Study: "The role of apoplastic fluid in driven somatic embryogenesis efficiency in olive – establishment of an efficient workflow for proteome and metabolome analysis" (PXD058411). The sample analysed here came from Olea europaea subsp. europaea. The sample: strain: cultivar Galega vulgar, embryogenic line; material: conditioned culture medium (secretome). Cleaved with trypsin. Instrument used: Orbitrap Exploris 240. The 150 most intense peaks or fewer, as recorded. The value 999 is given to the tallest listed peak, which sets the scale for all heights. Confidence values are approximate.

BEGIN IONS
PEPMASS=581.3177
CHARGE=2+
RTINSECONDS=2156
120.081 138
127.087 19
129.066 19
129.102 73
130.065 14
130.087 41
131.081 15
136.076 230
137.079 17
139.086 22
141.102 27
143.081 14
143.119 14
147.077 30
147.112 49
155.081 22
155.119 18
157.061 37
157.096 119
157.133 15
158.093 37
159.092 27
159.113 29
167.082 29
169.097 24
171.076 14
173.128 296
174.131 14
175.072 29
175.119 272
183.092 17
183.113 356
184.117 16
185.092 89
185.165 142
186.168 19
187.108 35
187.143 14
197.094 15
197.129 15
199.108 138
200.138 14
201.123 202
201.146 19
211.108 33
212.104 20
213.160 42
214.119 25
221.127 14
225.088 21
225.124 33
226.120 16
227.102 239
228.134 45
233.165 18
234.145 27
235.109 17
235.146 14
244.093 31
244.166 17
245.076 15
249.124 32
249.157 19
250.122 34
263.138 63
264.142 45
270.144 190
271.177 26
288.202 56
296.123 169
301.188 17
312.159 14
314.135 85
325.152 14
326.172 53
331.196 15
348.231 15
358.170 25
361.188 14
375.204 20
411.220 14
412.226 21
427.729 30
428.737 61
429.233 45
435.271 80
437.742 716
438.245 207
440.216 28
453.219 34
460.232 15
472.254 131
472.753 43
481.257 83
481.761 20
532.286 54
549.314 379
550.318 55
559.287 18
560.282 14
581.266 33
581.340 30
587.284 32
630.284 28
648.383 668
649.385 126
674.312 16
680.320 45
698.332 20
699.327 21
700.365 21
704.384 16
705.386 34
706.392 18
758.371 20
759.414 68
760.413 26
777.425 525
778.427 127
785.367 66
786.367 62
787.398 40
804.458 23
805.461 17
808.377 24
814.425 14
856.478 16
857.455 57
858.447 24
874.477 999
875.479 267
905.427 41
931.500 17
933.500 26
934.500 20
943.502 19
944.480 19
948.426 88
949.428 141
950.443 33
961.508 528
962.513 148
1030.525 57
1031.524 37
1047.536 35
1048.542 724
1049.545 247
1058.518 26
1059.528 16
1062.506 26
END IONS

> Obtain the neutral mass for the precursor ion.
Mass (neutral) 1160.621 Da, computed as (m/z − 1.00728) × 2.

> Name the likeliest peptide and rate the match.
- ISSPEVNFLR: 99%

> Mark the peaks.
| m/z | ion |
|---|---|
| 120.081 | imm F |
| 147.077 | int(SS-CO) |
| 157.061 | int(SS-H2O) |
| 157.096 | int(SP-CO) |
| 158.093 | y1-NH3 |
| 167.082 | int(SP-H2O) |
| 173.128 | a2 |
| 174.131 | a2 13C |
| 175.072 | int(SS) |
| 175.119 | y1 |
| 183.113 | b2-H2O |
| 184.117 | b2-H2O 13C |
| 185.092 | int(SP) |
| 199.108 | int(PE-CO) |
| 201.123 | b2 |
| 214.119 | int(VN) |
| 227.102 | int(PE) |
| 270.144 | b3-H2O |
| 271.177 | y2-NH3 |
| 288.202 | y2 |
| 296.123 | int(SPE-H2O) |
| 314.135 | int(SPE) |
| 326.172 | int(PEV) |
| 361.188 | int(VNF) |
| 375.204 | int(NFL) |
| 428.737 | y7-H2O 2+ |
| 429.233 | y7-NH3 2+ |
| 435.271 | y3 |
| 437.742 | y7 2+ |
| 438.245 | y7 2+ 13C |
| 440.216 | int(PEVN) |
| 472.254 | y8-H2O 2+ |
| 472.753 | y8-H2O 2+ 13C |
| 481.257 | y8 2+ |
| 481.761 | y8 2+ 13C |
| 532.286 | y4-NH3 |
| 549.314 | y4 |
| 550.318 | y4 13C |
| 587.284 | int(PEVNF) |
| 648.383 | y5 |
| 649.385 | y5 13C |
| 700.365 | int(PEVNFL) |
| 759.414 | y6-H2O |
| 760.413 | y6-H2O 13C |
| 777.425 | y6 |
| 778.427 | y6 13C |
| 857.455 | y7-NH3 |
| 874.477 | y7 |
| 875.479 | y7 13C |
| 943.502 | y8-H2O |
| 944.480 | y8-NH3 |
| 961.508 | y8 |
| 962.513 | y8 13C |
| 1030.525 | y9-H2O |
| 1031.524 | y9-H2O 13C |
| 1048.542 | y9 |
| 1049.545 | y9 13C |